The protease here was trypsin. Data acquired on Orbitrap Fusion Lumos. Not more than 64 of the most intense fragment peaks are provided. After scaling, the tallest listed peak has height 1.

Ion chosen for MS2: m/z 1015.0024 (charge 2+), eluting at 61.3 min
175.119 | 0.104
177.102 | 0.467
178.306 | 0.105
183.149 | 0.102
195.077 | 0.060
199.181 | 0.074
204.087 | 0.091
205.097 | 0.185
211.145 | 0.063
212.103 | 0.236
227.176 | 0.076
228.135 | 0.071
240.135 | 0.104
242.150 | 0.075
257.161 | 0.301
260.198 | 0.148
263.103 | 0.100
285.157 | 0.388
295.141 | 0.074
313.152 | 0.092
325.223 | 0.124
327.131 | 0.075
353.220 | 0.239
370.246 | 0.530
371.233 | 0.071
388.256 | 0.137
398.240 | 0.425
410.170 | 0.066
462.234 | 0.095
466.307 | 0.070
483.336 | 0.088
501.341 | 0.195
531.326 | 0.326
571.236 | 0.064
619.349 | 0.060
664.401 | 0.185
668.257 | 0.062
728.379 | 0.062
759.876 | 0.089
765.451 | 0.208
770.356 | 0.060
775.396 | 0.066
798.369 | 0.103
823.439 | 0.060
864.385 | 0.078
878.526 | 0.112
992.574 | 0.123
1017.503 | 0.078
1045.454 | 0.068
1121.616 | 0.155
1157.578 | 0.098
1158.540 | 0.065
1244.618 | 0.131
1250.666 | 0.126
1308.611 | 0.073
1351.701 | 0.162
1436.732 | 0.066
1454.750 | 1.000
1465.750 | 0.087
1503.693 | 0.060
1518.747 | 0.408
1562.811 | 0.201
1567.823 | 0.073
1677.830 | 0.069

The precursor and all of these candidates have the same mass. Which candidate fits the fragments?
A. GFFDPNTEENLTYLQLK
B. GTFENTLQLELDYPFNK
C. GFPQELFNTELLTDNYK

The answer is A. b and y ions matched to peaks: 14 for A, 0 for B and 1 for C.

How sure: secure
Ion assignments: 177.10 = a2, 205.10 = b2, 260.20 = y2, 295.14 = internal PNT-H2O, 313.15 = internal PNT, 327.13 = internal DPN, 370.25 = y3-H2O, 371.23 = y3-NH3, 388.26 = y3, 410.17 = internal FFD, 501.34 = y4, 571.24 = internal PNTEE, 664.40 = y5, 765.45 = y6, 878.53 = y7, 992.57 = y8, 1121.62 = y9, 1250.67 = y10, 1351.70 = y11, 1465.75 = y12, 1562.81 = y13, 1677.83 = y14